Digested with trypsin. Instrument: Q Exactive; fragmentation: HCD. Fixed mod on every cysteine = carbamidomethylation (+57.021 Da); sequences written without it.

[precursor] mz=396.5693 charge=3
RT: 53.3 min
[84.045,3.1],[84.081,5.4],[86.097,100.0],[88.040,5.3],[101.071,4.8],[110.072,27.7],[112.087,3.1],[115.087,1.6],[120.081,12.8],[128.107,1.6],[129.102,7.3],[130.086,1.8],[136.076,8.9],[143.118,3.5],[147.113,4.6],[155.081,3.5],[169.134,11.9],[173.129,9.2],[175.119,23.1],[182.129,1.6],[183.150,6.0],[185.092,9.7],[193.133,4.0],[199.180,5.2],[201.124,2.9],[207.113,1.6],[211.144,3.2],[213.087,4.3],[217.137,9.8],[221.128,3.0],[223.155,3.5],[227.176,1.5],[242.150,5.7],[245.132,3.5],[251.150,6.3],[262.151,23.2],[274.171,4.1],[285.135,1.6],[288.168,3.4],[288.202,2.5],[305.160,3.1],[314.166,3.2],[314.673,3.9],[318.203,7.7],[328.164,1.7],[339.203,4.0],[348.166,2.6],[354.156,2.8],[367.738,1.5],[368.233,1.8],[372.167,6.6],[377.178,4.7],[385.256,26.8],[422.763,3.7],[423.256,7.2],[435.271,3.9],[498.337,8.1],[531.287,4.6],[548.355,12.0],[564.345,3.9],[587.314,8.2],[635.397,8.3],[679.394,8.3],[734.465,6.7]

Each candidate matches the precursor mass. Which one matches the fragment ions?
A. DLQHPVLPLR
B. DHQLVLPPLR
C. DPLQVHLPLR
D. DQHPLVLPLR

Answer: C
Count the b and y ions that match: 5 for A, 4 for B, 10 for C and 5 for D.

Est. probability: 0.99
Matched peaks:
84.045 → immonium Q-NH3
86.097 → immonium L/I
88.040 → a1
101.071 → immonium Q
110.072 → immonium H
112.087 → immonium R-NH3
175.119 → y1
183.150 → int PL-CO
185.092 → a2
193.133 → y3 2+
211.144 → int PL
213.087 → b2
223.155 → int HL-CO
242.150 → int LQ
251.150 → int HL
288.202 → y2
318.203 → y5 2+
339.203 → int PLQ
367.738 → y6 2+
368.233 → y3-NH3
385.256 → y3
423.256 → y7-NH3 2+
498.337 → y4
635.397 → y5
734.465 → y6